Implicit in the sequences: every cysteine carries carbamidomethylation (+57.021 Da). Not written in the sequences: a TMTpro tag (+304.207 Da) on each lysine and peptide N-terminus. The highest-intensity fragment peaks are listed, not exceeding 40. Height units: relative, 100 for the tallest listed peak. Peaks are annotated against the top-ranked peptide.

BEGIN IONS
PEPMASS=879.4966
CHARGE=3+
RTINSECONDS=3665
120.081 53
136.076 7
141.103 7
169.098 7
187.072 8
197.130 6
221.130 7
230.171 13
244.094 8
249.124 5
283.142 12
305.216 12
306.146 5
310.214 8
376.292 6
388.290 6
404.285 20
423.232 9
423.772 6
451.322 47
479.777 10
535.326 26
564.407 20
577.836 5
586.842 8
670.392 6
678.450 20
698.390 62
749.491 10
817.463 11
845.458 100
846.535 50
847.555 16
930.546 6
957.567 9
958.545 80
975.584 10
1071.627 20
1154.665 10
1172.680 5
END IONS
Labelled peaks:
451.322	y1 +K
564.407	y2 +L
678.450	y3 +N
749.491	y4 +A
846.535	y5 +P
423.772	y5++
975.584	y6 +E
404.285	b1 +V
535.326	b2 +M
698.390	b3 +Y
845.458	b4 +F
958.545	b5 +L
1071.627	b6 +I
1172.680	b7 +T
957.567	y6-H2O
1154.665	b7-H2O
376.292	a1
670.392	a3
817.463	a4
930.546	a5
141.103	int PA-CO
169.098	int PA
187.072	int GE
221.130	int TF-CO
244.094	int GEG
249.124	int TF
283.142	int PAN
306.146	int TFG
120.081	imm F
136.076	imm Y
305.216	tag ion
Plausible peptides:
- VMYFLITFGEGVEPANLK: high
Mods: only the fixed ones | Formula: C112[13C]14H196N22[15N]4O32S | Theoretical neutral mass: 2635.4581 Da | Precursor error: +3.7 ppm | Matched intensity: 89% | From protein: Olfactory marker protein (Omp, Q64288) | Taxon: Mus musculus | Precursor neutral mass: 2635.468 Da | Order not shown by the fragments: F8-V12

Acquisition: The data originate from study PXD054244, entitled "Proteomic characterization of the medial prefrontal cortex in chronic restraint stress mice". Sample from Mus musculus. Medial prefrontal cortex lysed in SDS buffer with protease inhibitors, reduced with DTT, alkylated with iodoacetamide, acetone precipitated, digested, TMT labelled; LC-MS/MS on Orbitrap Fusion Lumos. Sample conditions: material: medial prefrontal cortex. Digestion was done with trypsin. Recorded on Orbitrap Fusion Lumos.